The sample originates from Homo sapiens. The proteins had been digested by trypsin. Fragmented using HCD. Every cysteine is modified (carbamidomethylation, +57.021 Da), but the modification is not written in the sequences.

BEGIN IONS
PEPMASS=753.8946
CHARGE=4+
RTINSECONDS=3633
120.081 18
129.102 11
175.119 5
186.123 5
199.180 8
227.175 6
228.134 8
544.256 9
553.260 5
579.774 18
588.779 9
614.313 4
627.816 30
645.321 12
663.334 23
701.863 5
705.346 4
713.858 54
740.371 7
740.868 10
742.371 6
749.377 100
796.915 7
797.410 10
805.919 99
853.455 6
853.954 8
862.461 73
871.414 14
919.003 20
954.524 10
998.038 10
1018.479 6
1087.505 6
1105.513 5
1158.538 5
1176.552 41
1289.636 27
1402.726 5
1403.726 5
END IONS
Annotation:
y1 +R: 175.119
y10^2+: 627.816
y11^2+ +A: 663.334
y12^2+ +T: 713.858
y13^2+ +A: 749.377
y14^2+ +L: 805.919
y15^2+ +I: 862.461
y16^2+ +I: 919.003
y17^2+ +A: 954.524
y18^2+ +S: 998.038
b5: 614.313
b6 +Q: 742.371
b7 +E: 871.414
b8 +F: 1018.479
b9 +S: 1105.513
b9^2+: 553.260
b10 +A: 1176.552
b10^2+: 588.779
b11 +I: 1289.636
b11^2+: 645.321
b12 +I: 1402.726
b12^2+: 701.863
y12-NH3^2+: 705.346
y13-H2O^2+: 740.371
y13-NH3^2+: 740.868
y14-H2O^2+: 796.915
y14-NH3^2+: 797.410
y15-H2O^2+: 853.455
y15-NH3^2+: 853.954
b9-H2O: 1087.505
b9-H2O^2+: 544.256
b10-H2O: 1158.538
b10-H2O^2+: 579.774
internal-II-CO: 199.180
internal-II: 227.175
immonium F: 120.081
b12 iso1: 1403.726
Proposed peptide: KLDEQQEFSAIILATAGLQRMGWHNR (prob. 99%)
Modified residues: none
Elemental formula: C132H210N40O39S
Error: +3.1 ppm
Share of listed intensity explained: 97%
Source protein: Porphobilinogen deaminase (HMBS, P08397)
Residues: 176-201
Organism: Homo sapiens
Neutral mass: 3011.549 Da
Stretches of unproven order: K1-Q5, G17-N25